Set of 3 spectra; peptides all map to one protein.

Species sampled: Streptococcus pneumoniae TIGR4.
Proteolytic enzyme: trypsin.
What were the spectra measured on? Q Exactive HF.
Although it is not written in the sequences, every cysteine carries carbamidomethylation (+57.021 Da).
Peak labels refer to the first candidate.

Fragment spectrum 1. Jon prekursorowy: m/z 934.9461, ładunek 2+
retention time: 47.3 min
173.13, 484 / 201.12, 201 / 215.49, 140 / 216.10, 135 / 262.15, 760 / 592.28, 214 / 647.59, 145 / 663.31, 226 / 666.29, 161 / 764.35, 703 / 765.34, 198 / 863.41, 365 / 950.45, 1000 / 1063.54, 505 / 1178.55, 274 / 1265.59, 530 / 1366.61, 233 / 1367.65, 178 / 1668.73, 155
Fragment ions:
262.15 y(2)
592.28 y(5)
663.31 y(6)
764.35 y(7)
863.41 y(8)
950.45 y(9)
1063.54 y(10)
1178.55 y(11)
1265.59 y(12)
201.12 b(2)
173.13 a(2)
First choice: SLSTNTSDISVTATNDSR
Estimated confidence: 99%
Next best: none in contention

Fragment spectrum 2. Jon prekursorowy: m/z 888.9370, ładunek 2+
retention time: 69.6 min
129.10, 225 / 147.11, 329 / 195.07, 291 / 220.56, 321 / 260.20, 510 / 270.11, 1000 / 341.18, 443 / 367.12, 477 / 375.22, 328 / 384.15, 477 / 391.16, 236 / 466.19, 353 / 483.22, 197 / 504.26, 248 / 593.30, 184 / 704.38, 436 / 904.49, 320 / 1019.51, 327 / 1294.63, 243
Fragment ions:
147.11 y(1)
260.20 y(2)
375.22 y(3)
504.26 y(4)
704.38 y(6)
904.49 y(8)
1019.51 y(9)
1294.63 y(11)
384.15 b(4)
483.22 b(5)
129.10 y(1)-H2O
195.07 b(2)-NH3
367.12 b(4)-NH3
466.19 b(5)-NH3
270.11 PGD internal
391.16 FQD internal
First choice: NPGDVFQDTVTVEDLK
Estimated confidence: 99%
Next best: none in contention

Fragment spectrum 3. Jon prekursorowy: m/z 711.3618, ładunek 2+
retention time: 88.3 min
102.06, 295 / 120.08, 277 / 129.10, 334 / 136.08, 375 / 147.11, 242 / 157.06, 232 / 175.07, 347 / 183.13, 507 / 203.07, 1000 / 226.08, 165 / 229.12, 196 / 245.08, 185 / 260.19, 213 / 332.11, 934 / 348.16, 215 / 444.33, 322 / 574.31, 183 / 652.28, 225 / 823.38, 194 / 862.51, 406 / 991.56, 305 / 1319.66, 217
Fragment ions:
147.11 y(1)
260.19 y(2)
444.33 y(4)
862.51 y(8)
991.56 y(9)
203.07 b(2)
332.11 b(3)
129.10 y(1)-H2O
175.07 a(2)
229.12 EV internal
245.08 DE internal
348.16 AFE internal
102.06 imm(E)
120.08 imm(F)
First choice: SDEVEAAFEALIK
Estimated confidence: 99%
Next best: none in contention

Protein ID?
Pneumolysin (ply, P0C2J9).

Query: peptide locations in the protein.
SLSTNTSDISVTATNDSR (52-69), NPGDVFQDTVTVEDLK (209-224), SDEVEAAFEALIK (256-268).

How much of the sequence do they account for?
10%, that is 47 of 471 residues.